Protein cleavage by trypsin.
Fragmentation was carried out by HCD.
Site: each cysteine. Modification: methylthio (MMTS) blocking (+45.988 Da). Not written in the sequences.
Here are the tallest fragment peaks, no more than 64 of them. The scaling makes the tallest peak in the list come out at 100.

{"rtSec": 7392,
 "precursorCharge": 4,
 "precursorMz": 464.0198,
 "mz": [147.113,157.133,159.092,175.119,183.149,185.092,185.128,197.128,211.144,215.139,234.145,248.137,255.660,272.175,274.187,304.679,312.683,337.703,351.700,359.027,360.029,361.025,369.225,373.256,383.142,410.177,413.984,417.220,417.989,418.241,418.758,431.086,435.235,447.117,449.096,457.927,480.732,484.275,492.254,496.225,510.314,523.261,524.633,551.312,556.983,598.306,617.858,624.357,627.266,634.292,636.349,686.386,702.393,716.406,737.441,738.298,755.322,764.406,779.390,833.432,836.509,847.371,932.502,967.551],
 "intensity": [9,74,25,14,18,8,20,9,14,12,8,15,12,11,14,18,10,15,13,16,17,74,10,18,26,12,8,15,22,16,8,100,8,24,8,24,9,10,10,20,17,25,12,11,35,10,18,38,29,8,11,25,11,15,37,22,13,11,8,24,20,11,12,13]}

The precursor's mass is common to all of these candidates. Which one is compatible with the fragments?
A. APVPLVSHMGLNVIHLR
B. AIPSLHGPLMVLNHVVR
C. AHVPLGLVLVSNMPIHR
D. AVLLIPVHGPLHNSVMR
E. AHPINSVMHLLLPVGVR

B = AIPSLHGPLMVLNHVVR. Matched b and y ions: 2 for A, 19 for B, 1 for C, 2 for D and 2 for E.

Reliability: 99%
Matched peaks:
157.13,a2+
175.12,y1+
185.13,b2+
255.66,y4++
274.19,y2+
312.68,y5++
369.23,y6++
373.26,y3+
417.99,y15++++
418.24,y15++++ isotope
418.76,y7++
435.24,PSLH internal
457.93,y12+++
484.28,y8++
492.25,PSLHG internal
510.31,y4+
524.63,y14+++
556.98,y15+++
617.86,y11++
624.36,y5+
686.39,y12++
737.44,y6+
836.51,y7+
967.55,y8+